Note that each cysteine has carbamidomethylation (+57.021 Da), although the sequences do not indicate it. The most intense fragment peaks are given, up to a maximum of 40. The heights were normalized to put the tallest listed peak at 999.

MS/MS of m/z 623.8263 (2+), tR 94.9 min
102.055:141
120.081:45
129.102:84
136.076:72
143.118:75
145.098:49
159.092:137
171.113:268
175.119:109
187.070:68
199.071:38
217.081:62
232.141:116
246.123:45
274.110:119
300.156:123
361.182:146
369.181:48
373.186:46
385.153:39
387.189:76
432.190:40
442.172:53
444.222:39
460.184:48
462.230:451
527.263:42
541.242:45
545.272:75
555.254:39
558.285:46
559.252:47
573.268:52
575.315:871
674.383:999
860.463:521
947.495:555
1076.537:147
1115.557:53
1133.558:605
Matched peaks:
| m/z | ion |
|---|---|
| 175.119 | y1 |
| 232.141 | y2 |
| 361.182 | y3 |
| 462.230 | y4 |
| 575.315 | y5 |
| 674.383 | y6 |
| 860.463 | y7 |
| 947.495 | y8 |
| 1076.537 | y9 |
| 1133.558 | y10 |
| 171.113 | b2 |
| 300.156 | b3 |
| 387.189 | b4 |
| 573.268 | b5 |
| 444.222 | y4-H2O |
| 558.285 | y5-NH3 |
| 1115.557 | y10-H2O |
| 555.254 | b5-H2O |
| 143.118 | a2 |
| 545.272 | a5 |
| 187.070 | int(GE) |
| 199.071 | int(ES-H2O) |
| 217.081 | int(ES) |
| 373.186 | int(SWV) |
| 460.184 | int(GESW) |
| 102.055 | imm(E) |
| 159.092 | imm(W) |
Rank 1: IGESWVITEGR (prob. 0.99)
PTMs: none
Molecular formula: C55H87N15O18
Theoretical neutral mass: 1245.6354 Da
Error: +2.2 ppm
Matched intensity: 89%
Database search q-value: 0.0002
Measured neutral mass: 1245.638 Da

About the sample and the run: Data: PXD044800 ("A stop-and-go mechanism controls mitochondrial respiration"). Taxonomy: Saccharomyces cerevisiae. Sample details: material: mitochondria. Protein cleavage by trypsin. The instrument used was Orbitrap Exploris 480.